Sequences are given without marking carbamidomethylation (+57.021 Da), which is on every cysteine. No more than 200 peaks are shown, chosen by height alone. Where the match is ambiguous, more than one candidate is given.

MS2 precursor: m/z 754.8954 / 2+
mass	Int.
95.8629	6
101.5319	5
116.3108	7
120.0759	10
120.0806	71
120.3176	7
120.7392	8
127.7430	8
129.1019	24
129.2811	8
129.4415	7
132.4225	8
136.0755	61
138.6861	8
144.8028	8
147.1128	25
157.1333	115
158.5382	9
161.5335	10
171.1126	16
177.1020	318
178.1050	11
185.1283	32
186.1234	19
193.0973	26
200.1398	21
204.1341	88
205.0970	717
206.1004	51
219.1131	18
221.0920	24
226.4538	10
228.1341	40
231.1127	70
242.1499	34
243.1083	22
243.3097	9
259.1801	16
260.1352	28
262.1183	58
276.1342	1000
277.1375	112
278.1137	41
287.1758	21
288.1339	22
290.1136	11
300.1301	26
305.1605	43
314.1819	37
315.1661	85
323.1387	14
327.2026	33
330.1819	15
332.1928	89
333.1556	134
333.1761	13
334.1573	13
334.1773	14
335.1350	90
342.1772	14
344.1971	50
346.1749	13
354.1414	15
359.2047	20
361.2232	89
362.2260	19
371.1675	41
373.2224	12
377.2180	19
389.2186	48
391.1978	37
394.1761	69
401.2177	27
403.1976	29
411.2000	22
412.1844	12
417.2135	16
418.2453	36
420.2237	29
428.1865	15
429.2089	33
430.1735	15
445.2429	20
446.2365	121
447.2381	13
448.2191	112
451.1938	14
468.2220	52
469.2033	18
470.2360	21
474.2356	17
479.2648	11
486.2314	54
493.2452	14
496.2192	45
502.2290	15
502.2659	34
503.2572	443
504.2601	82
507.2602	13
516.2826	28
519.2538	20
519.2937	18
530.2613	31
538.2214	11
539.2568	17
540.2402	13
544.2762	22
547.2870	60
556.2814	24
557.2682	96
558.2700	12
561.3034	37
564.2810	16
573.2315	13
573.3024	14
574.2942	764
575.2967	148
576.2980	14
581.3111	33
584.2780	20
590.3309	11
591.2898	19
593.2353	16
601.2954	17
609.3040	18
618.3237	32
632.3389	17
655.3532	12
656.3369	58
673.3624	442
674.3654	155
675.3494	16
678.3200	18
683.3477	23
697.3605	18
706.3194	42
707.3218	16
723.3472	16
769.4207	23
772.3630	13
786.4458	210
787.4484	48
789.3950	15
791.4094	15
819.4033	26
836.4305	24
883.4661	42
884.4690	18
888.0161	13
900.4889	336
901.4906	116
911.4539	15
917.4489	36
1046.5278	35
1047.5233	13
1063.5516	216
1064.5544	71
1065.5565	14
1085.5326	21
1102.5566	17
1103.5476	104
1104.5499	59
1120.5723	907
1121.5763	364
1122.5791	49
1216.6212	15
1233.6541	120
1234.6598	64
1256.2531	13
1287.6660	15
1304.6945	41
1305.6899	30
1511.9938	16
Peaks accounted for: 276.1342 [b3], 1120.5723 [y11], 574.2942 [y6], 205.0970 [b2], 503.2572 [y5], 673.3624 [y7], 1121.5763 [y11 iso1], 900.4889 [y9], 177.1020 [a2], 1063.5516 [b11], 786.4458 [y8], 674.3654 [y7 iso1], 575.2967 [y6 iso1], 446.2365 [b5], 1233.6541 [y12], 901.4906 [y9 iso1], 157.1333 [internal-AI-CO], 277.1375 [b3 iso1], 448.2191 [internal-IGYN], 1103.5476 [y11-NH3], 557.2682 [y6-NH3], 335.1350 [internal-GYN], 332.1928 [y3], 361.2232 [a4], 204.1341 [y2], 315.1661 [y3-NH3], 504.2601 [y5 iso1], 120.0806 [immonium F], 1064.5544 [b11 iso1], 1234.6598 [y12 iso1], 136.0755 [immonium Y], 1104.5499 [y11-NH3 iso1], 656.3369 [y7-NH3], 486.2314 [y5-NH3], 206.1004 [b2 iso1], 1122.5791 [y11 iso2], 787.4484 [y8 iso1], 389.2186 [b4], 883.4661 [y9-NH3], 706.3194 [b7-NH3], 278.1137 [internal-YN], 371.1675 [internal-AGNQ], 1304.6945 [y13], 228.1341 [internal-NL], 391.1978 [internal-YNL], 314.1819 [y3-H2O], 418.2453 [a5], 1046.5278 [b11-NH3], 242.1499 [internal-AIG], 429.2089 [y4-NH3], 327.2026 [internal-NLV], 581.3111 [a6], 185.1283 [internal-AI], 1305.6899 [y13 iso1], 819.4033 [b8-NH3], 193.0973 [internal-GY-CO], 300.1301 [internal-GNQ], 147.1128 [y1], 129.1019 [y1-H2O], 836.4305 [b8], 221.0920 [internal-GY], 769.4207 [y8-NH3], 243.1083 [internal-NQ], 200.1398 [internal-NL-CO], 362.2260 [a4 iso1], 591.2898 [b6-H2O], 186.1234 [y2-H2O], 884.4690 [y9-NH3 iso1], 609.3040 [b6], 219.1131 [internal-FA], 171.1126 [internal-IG], 707.3218 [b7-NH3 iso1], 723.3472 [b7], 1216.6212 [y12-NH3], 342.1772 [internal-VAGN], 1065.5565 [b11 iso2], 334.1773 [internal-IGY], 576.2980 [y6 iso2], 1047.5233 [b11-NH3 iso1], 447.2381 [b5 iso1], 558.2700 [y6-NH3 iso1], 178.1050 [a2 iso1]
Plausible peptides:
1. GFAIGYNLVAGNQGK, very high
Modified residues: none; Molecular formula: C68H105N19O20; Precursor error: -1.4 ppm; Explained intensity: 83%; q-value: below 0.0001; Order not shown by the fragments: G1-F2

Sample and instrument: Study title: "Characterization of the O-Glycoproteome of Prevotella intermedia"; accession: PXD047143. The sample material stems from Prevotella intermedia ATCC 25611 = DSM 20706. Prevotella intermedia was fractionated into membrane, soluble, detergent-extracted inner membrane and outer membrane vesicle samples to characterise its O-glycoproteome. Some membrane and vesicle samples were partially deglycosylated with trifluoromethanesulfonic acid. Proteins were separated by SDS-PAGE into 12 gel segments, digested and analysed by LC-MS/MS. Sample details: strain: ATCC 25611. The proteins had been digested by trypsin. Instrument | Orbitrap Fusion Lumos.